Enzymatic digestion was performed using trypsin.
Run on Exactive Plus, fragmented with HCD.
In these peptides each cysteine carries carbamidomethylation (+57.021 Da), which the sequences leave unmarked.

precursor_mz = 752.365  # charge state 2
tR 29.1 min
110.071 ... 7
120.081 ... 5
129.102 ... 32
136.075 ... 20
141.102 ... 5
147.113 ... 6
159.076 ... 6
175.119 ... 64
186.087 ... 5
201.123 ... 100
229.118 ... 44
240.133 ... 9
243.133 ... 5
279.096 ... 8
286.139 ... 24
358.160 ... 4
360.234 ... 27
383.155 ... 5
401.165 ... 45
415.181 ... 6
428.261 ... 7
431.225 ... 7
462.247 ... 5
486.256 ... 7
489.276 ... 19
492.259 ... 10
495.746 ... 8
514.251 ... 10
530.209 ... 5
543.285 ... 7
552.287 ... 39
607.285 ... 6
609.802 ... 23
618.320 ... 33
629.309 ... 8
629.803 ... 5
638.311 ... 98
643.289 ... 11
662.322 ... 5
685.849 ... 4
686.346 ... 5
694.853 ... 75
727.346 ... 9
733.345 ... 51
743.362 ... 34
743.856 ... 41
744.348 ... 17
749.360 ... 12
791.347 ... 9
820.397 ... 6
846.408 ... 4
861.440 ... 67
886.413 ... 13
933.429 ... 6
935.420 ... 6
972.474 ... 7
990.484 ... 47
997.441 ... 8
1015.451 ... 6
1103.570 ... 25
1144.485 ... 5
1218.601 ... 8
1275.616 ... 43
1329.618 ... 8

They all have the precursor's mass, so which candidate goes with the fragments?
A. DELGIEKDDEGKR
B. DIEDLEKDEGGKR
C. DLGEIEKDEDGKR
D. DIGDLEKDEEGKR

Option D: DIGDLEKDEEGKR.

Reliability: 0.99
Assignments: 201.123 a2, 638.311 y11^2+, 694.853 y12^2+, 861.440 y7, 175.119 y1, 733.345 y6, 990.484 y8, 401.165 b4, 229.118 b2, 1275.616 y11, 743.856 precursor-NH3^2+, 552.287 y9^2+, 743.362 precursor-H2O^2+, 618.320 y5, 360.234 y3, 1103.570 y9, 286.139 b3, 609.802 y10^2+, 489.276 y4, 886.413 b8, 643.289 b6, 514.251 b5, 495.746 y8^2+, 997.441 b9-H2O, 1218.601 y10, 629.309 y11-H2O^2+, 1329.618 b12, 431.225 y7^2+, 486.256 a5, 972.474 y8-H2O, 543.285 y9-H2O^2+, 1015.451 b9, 415.181 internal GDLE, 1144.485 b10, 629.803 y11-NH3^2+, 686.346 y12-NH3^2+, 243.133 internal LE, 383.155 b4-H2O, 358.160 internal DLE, 685.849 y12-H2O^2+